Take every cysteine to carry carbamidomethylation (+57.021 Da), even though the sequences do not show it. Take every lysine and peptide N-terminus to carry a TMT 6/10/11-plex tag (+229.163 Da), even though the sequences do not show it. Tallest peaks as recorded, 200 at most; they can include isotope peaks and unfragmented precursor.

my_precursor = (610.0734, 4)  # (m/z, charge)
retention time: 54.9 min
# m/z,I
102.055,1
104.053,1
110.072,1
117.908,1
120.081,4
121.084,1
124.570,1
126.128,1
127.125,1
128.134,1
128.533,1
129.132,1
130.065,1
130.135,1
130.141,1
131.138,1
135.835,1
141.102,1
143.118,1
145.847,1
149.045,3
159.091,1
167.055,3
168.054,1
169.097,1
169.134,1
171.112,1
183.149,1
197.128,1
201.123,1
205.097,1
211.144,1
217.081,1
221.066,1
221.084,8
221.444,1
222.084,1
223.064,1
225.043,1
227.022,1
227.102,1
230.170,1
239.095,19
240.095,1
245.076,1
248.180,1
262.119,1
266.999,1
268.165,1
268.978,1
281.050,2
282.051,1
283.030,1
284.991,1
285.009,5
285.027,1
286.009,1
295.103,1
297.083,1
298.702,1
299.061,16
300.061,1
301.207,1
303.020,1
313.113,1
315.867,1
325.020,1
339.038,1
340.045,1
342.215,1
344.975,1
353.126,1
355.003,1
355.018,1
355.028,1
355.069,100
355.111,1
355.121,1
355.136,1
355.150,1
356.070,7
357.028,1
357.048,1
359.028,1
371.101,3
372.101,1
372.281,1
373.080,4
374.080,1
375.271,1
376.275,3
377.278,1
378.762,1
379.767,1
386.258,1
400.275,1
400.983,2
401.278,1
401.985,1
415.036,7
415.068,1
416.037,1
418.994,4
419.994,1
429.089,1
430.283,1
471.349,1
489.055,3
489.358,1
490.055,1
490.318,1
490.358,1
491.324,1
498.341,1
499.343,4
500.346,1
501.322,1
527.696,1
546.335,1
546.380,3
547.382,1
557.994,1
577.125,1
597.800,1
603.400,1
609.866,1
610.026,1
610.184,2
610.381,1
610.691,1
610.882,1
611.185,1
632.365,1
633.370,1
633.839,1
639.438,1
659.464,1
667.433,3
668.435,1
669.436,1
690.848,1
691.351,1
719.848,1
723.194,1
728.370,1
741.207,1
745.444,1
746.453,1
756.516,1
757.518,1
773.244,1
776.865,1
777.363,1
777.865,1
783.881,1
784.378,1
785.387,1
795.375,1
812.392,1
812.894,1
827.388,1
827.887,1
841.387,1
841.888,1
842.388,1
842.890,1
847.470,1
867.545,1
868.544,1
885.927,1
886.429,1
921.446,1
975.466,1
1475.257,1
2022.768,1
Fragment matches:
y1: 376.275
y2: 490.318
y3: 603.400
y5: 847.470
b2: 430.283
b3: 501.322
b4: 632.365
b5: 745.444
Imm-E: 102.055
Imm-M: 104.053
Imm-W: 159.091
cleaved tag: 230.170
reporter: 126.128
reporter: 127.125
reporter: 128.134
reporter: 129.132
reporter: 130.135
reporter: 130.141
reporter: 131.138
y1 isotope: 377.278
y2 isotope: 491.324
b4 isotope: 633.370
b5 isotope: 746.453
Shortlist: {"TVAMLSDQTDWLDELNK": "60%"}
Measured neutral mass: 2436.264 Da

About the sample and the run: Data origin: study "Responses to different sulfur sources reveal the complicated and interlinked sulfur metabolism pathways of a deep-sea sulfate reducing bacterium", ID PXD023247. Source organism: Oceanidesulfovibrio marinus. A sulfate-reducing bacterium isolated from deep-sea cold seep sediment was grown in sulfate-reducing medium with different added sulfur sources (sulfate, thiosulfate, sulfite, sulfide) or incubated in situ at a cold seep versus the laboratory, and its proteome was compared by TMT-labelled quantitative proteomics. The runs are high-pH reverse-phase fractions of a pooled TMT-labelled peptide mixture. Conditions of this sample: run type: fraction series; strain: CS1; material: cells. Digestion protease: trypsin. These are HCD spectra acquired on Q Exactive Plus.